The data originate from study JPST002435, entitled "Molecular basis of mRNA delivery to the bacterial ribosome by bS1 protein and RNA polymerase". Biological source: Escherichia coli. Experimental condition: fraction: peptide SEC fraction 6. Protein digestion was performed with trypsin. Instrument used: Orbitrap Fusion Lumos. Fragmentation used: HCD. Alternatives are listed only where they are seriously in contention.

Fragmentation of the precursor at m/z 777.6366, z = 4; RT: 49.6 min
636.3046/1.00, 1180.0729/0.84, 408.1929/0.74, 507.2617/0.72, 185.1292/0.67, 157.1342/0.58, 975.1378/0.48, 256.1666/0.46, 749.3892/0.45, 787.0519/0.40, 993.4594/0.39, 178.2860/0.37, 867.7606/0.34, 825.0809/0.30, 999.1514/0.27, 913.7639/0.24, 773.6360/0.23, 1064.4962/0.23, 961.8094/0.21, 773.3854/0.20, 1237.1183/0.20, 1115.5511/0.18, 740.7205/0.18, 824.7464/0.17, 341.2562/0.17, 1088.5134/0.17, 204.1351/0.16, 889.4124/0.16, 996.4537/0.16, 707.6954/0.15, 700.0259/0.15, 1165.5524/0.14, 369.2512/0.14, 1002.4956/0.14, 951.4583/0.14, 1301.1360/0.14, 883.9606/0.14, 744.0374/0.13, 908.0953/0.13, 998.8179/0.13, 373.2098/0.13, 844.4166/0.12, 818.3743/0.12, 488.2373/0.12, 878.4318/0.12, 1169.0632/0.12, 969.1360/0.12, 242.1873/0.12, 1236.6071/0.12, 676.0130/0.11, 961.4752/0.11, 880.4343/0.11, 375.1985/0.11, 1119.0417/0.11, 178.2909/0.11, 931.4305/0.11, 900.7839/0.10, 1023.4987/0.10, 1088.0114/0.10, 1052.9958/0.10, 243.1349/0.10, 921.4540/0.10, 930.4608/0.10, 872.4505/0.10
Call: LAAITDWTAENVHHAIQATADELEVGM[+15.9949]GK (prob. 0.99)
PTMs: oxidation on M27 | Chemical formula: C134H211N37O46S | Calculated mass: 3106.5030 Da | Precursor error: +4.6 ppm | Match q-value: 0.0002 | Organism: Escherichia coli | Measured neutral mass: 3106.517 Da | Order taken from the database: T5-W7, A9-N11, V12-A18, G26-M27, G28-K29
Fragment matches:
636.3046/1.00 [y6], 1180.0729/0.84 [b22++], 408.1929/0.74 [y4], 507.2617/0.72 [y5], 185.1292/0.67 [b2], 157.1342/0.58 [a2], 975.1378/0.48 [y27+++], 256.1666/0.46 [b3], 749.3892/0.45 [y7], 787.0519/0.40 [b22+++], 993.4594/0.39 [y9], 178.2860/0.37 [none], 867.7606/0.34 [b24+++], 825.0809/0.30 [b23+++ M+1], 999.1514/0.27 [y28+++ M+1], 913.7639/0.24 [y25+++], 773.6360/0.23 [prec-NH3++++ M+1], 1064.4962/0.23 [y10], 961.8094/0.21 [none], 773.3854/0.20 [prec-NH3++++], 1237.1183/0.20 [b23++ M+1], 1115.5511/0.18 [b21++], 740.7205/0.18 [none], 824.7464/0.17 [b23+++], 341.2562/0.17 [a4], 1088.5134/0.17 [none], 204.1351/0.16 [y2], 889.4124/0.16 [none], 996.4537/0.16 [none], 707.6954/0.15 [none], 700.0259/0.15 [none], 1165.5524/0.14 [y11], 369.2512/0.14 [b4], 1002.4956/0.14 [none], 951.4583/0.14 [y26+++], 1301.1360/0.14 [b24++], 883.9606/0.14 [none], 744.0374/0.13 [b21+++], 908.0953/0.13 [none], 998.8179/0.13 [y28+++], 373.2098/0.13 [none], 844.4166/0.12 [none], 818.3743/0.12 [none], 488.2373/0.12 [internal-NVHH], 878.4318/0.12 [y8], 1169.0632/0.12 [y22++], 969.1360/0.12 [none], 242.1873/0.12 [none], 1236.6071/0.12 [b23++], 676.0130/0.11 [none], 961.4752/0.11 [y18++], 880.4343/0.11 [none], 375.1985/0.11 [y7++], 1119.0417/0.11 [none], 178.2909/0.11 [none], 931.4305/0.11 [none], 900.7839/0.10 [b25+++], 1023.4987/0.10 [none], 1088.0114/0.10 [none], 1052.9958/0.10 [none], 243.1349/0.10 [internal-EL], 921.4540/0.10 [none], 930.4608/0.10 [none], 872.4505/0.10 [b8]